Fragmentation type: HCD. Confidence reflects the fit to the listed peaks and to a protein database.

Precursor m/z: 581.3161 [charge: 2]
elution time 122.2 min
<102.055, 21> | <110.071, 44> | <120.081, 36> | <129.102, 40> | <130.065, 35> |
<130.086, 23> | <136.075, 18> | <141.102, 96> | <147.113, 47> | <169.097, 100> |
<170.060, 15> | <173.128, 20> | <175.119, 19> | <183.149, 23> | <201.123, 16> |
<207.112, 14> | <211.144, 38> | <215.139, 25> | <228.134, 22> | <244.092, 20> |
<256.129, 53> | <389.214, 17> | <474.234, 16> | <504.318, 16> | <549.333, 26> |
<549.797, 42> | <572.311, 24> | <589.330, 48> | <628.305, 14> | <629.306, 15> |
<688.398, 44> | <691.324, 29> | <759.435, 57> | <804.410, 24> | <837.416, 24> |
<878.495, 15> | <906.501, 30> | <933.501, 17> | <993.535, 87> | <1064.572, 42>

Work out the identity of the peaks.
{"b2": 169.097, "a2": 141.102, "y10": 993.535, "y8": 759.435, "b3": 256.129, "y6": 589.330, "y1": 147.113, "y7": 688.398, "y11": 1064.572, "y1-H2O": 129.102, "Imm-F": 120.081, "y9": 906.501, "prec-H2O²⁺": 572.311, "y1-NH3": 130.086, "a3": 228.134, "y4": 389.214, "y2-NH3": 201.123, "b5": 474.234}

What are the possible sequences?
{"PASFAVSLNGAK": 0.99}

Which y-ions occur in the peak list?
y1, y4, y6, y7, y8, y9, y10 and y11.

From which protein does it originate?
Filamin-A (FLNA, P21333), residues 2350 to 2361.

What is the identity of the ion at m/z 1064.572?
The ion at m/z 1064.572 is y11, corresponding to the last 11 residues (ASFAVSLNGAK), charge 1+.

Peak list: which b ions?
b2, b3 and b5.